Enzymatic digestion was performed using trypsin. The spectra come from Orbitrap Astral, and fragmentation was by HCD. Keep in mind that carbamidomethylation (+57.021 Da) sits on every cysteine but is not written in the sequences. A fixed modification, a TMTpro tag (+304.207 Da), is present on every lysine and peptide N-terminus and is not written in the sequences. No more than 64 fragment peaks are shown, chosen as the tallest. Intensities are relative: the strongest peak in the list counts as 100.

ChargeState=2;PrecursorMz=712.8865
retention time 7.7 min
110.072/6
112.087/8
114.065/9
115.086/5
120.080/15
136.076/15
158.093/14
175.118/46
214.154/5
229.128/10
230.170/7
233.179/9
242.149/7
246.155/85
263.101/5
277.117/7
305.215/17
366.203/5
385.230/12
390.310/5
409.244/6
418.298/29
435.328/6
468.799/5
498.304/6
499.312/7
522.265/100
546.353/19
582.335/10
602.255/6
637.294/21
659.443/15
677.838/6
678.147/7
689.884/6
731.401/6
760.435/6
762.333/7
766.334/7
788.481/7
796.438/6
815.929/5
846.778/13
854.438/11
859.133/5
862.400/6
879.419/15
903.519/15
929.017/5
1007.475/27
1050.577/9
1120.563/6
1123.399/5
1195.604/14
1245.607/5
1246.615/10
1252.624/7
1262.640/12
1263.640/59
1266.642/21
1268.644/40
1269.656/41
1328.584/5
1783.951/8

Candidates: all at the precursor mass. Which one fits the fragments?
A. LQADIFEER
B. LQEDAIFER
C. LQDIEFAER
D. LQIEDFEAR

Candidate D.

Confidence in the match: 99%
Peak annotations: [(112.087, "Imm-R-NH3"), (120.080, "Imm-F"), (158.093, "y1-NH3"), (175.118, "y1"), (214.154, "internal QI-CO"), (229.128, "y2-NH3"), (242.149, "internal QI"), (246.155, "y2"), (263.101, "internal DF"), (277.117, "internal FE"), (305.215, "cleaved tag"), (418.298, "b1"), (522.265, "y4"), (546.353, "b2"), (637.294, "y5"), (659.443, "b3"), (766.334, "y6"), (788.481, "b4"), (862.400, "y7-NH3"), (879.419, "y7"), (1007.475, "y8"), (1050.577, "b6")]